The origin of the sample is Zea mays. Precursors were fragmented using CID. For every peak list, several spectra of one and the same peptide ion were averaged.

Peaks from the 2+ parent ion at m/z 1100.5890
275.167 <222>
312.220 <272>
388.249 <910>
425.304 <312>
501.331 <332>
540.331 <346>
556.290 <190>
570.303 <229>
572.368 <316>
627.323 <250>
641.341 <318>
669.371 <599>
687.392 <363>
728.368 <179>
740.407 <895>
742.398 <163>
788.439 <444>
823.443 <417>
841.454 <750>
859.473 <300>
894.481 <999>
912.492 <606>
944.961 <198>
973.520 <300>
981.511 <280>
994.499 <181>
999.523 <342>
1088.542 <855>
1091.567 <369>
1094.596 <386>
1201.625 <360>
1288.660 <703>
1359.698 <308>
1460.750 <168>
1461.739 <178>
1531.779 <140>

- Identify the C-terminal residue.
  Lysine, symbol K.

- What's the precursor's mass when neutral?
  2199.163 Da, from (m/z − 1.00728) × 2.

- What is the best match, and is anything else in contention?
  VLVLDEATASIDNATDAILQK, 0.99

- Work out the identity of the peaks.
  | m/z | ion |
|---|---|
| 275.167 | y2 |
| 388.249 | y3 |
| 501.331 | y4 |
| 572.368 | y5 |
| 687.392 | y6 |
| 788.439 | y7 |
| 859.473 | y8 |
| 973.520 | y9 |
| 1088.542 | y10 |
| 1201.625 | y11 |
| 1288.660 | y12 |
| 1359.698 | y13 |
| 1460.750 | y14 |
| 1531.779 | y15 |
| 944.961 | y18(2+) |
| 994.499 | y19(2+) |
| 312.220 | b3 |
| 425.304 | b4 |
| 540.331 | b5 |
| 669.371 | b6 |
| 740.407 | b7 |
| 841.454 | b8 |
| 912.492 | b9 |
| 999.523 | b10 |
| 823.443 | b8-H2O |
| 894.481 | b9-H2O |
| 981.511 | b10-H2O |
| 1094.596 | b11-H2O |
| 1091.567 | p-H2O(2+) |
| 1461.739 | y14 iso1 |